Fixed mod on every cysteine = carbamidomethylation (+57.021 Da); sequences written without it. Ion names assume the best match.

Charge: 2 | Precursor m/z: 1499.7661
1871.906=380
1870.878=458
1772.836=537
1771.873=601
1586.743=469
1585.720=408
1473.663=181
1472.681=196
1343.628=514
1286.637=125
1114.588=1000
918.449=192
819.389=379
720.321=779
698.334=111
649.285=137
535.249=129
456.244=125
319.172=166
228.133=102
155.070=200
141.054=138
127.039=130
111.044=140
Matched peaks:
| m/z | ion |
|---|---|
| 319.17 | y3 +GSR |
| 535.25 | y5 +SE |
| 649.29 | y6 +N |
| 720.32 | y7 +A |
| 819.39 | y8 +V |
| 918.45 | y9 +V |
| 1114.59 | y11 +PV |
| 1286.64 | y13 +GD |
| 1343.63 | y14 +G |
| 1472.68 | y15 +E |
| 1771.87 | y18 +SVL |
| 228.13 | b3 +AVG |
| 456.24 | b5 +ID |
Assignment: AVGIDLGTTNSVVSVLEGGDPVVVANSEGSR (prob. 0.90)
Monoisotopic mass: 2997.5255 Da

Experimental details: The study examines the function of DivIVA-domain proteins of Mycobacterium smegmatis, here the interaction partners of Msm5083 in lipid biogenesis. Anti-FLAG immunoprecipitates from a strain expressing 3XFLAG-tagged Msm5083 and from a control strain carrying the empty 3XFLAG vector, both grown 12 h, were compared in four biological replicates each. The sample: organism: Mycobacterium smegmatis; material: cell lysate immunoprecipitate; treatment: anti-FLAG pull-down; time: 12 h growth. Digestion protease: trypsin. MS2 spectra: HCD, acquired on orbitrap.